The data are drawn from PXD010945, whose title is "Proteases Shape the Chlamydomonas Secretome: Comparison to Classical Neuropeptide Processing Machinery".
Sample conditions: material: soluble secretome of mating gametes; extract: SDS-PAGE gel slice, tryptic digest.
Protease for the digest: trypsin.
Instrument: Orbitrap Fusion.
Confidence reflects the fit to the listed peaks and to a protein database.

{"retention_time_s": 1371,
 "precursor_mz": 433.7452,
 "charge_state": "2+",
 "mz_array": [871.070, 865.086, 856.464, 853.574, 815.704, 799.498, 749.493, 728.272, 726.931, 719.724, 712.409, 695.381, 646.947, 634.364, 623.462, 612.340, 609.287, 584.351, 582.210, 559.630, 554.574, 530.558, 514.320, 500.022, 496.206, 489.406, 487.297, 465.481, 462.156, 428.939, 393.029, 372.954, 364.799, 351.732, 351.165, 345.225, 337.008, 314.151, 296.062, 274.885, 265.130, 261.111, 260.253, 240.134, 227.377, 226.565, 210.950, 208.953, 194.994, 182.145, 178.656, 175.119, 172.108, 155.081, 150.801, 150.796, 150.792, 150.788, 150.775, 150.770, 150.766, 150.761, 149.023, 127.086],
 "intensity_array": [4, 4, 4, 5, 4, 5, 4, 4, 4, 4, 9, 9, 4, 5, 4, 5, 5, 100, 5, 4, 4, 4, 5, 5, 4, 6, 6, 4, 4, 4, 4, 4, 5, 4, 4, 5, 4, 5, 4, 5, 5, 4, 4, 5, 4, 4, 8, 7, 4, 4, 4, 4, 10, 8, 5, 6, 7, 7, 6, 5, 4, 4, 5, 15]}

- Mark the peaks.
  y1 +R: 175.119
y3 +VA: 345.225
y5 +AA: 487.297
y6 +P: 584.351
y7 +Q: 712.409
b2 +GP: 155.081
y7-NH3: 695.381
b3-H2O: 265.130
a2: 127.086
int. PAA: 240.134

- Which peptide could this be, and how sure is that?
  GPQPAAVAR
Match probability: 0.99

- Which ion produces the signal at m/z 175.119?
  That's y1 at m/z 175.119, in other words the last residue (R), charge 1+.